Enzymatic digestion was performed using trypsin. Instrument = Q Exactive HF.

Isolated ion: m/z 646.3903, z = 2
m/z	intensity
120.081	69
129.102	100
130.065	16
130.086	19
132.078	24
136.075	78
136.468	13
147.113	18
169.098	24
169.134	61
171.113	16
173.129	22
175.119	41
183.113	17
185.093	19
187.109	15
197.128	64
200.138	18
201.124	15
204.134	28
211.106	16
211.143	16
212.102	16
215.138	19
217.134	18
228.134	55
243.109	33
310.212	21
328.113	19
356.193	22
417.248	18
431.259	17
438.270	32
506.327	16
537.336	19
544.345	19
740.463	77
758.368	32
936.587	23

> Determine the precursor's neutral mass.
M = (m/z − 1.00728) × 2 = 1290.766 Da.

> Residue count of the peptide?
Residue count: 12.

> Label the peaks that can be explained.
| m/z | ion |
|---|---|
| 147.113 | y1 |
| 204.134 | y2 |
| 431.259 | y4 |
| 544.345 | y5 |
| 740.463 | y7 |
| 936.587 | y9 |
| 228.134 | b2 |
| 356.193 | b3 |
| 129.102 | y1-H2O |
| 130.086 | y1-NH3 |
| 187.109 | y2-NH3 |
| 211.106 | b2-NH3 |
| 200.138 | a2 |
| 310.212 | int. PVI |
| 438.270 | int. PVIQ |
| 537.336 | int. PVIQV |

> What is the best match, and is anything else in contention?
INQPVPVIQVGK
Match probability: 99%